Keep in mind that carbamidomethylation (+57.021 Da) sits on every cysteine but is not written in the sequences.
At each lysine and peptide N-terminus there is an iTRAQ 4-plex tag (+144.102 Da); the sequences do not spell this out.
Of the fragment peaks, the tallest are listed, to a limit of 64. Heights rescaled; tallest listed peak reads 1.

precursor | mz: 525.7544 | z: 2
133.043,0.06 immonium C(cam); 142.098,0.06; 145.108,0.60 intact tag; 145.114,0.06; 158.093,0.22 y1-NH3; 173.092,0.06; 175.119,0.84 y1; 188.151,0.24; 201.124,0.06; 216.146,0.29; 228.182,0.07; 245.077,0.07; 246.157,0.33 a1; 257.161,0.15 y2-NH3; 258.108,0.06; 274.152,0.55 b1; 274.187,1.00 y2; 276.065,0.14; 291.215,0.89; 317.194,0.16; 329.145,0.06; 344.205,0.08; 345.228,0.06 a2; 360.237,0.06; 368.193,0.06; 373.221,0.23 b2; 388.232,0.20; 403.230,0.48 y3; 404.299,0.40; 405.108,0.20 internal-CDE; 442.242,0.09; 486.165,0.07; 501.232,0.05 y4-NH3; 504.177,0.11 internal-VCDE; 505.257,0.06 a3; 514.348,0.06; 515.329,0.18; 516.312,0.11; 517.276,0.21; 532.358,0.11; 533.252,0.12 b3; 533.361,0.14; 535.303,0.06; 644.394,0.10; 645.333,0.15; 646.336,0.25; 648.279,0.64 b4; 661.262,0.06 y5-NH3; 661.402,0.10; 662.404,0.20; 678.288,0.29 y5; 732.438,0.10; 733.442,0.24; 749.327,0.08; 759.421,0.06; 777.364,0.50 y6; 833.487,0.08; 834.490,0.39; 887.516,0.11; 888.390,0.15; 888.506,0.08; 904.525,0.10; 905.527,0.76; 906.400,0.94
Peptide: EVCDEVR, probability 99%
Modifications: only the fixed ones
Chemical formula: C39[13C]3H71N12[15N]O16S
Theoretical neutral mass: 1049.4933 Da
Intensity explained: 45%
Cleavages seen: 6 of 6
Protein match: Serine hydroxymethyltransferase, mitochondrial (Shmt2, Q9CZN7)
Protein positions: 239-245
Organism: Mus musculus
Precursor neutral mass: 1049.494 Da

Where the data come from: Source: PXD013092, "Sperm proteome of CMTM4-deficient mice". The origin of the sample is Mus musculus. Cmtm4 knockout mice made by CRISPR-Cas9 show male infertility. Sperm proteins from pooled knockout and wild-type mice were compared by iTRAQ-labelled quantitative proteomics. Sample conditions: material: sperm; itraq mix: Cmtm4 knockout and wild type. The peptides come from proteins digested with trypsin. Spectra from Q Exactive.